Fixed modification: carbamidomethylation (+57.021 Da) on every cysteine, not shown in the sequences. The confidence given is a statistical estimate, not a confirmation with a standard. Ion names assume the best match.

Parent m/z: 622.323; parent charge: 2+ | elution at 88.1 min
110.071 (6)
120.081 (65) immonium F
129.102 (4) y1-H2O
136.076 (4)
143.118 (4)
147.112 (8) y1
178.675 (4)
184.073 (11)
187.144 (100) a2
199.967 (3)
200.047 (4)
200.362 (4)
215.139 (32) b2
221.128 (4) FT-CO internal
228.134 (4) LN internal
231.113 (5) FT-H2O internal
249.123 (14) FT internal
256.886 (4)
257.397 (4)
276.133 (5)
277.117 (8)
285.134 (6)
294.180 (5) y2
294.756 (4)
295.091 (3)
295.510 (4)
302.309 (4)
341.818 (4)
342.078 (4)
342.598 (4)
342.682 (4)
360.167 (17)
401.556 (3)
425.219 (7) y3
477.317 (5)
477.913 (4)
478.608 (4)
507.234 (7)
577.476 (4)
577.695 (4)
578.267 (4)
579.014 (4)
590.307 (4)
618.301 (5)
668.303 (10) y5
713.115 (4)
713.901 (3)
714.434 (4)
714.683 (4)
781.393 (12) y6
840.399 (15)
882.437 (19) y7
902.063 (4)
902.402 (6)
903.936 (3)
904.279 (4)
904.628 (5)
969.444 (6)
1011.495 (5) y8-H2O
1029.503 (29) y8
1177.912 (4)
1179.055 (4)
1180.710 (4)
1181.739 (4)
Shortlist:
#1 TLFTLNEMFK - 99%
Molecular formula: C58H90N12O16S | Calculated mass: 1242.6318 Da | Cleavages seen: 7 of 9 | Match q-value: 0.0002 | Source protein: Uncharacterized conserved protein (A0A0F7SGY8) | Position in protein: 303-312 | Protein's organism: Phaffia rhodozyma

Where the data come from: Derived from Phaffia rhodozyma. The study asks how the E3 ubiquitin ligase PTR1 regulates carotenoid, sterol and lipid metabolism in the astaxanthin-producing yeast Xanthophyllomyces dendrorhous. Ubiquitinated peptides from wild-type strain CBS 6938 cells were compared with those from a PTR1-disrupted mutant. The peptides come from proteins digested with trypsin. The fragmentation method was HCD, and the measurements were made on Q Exactive HF-X.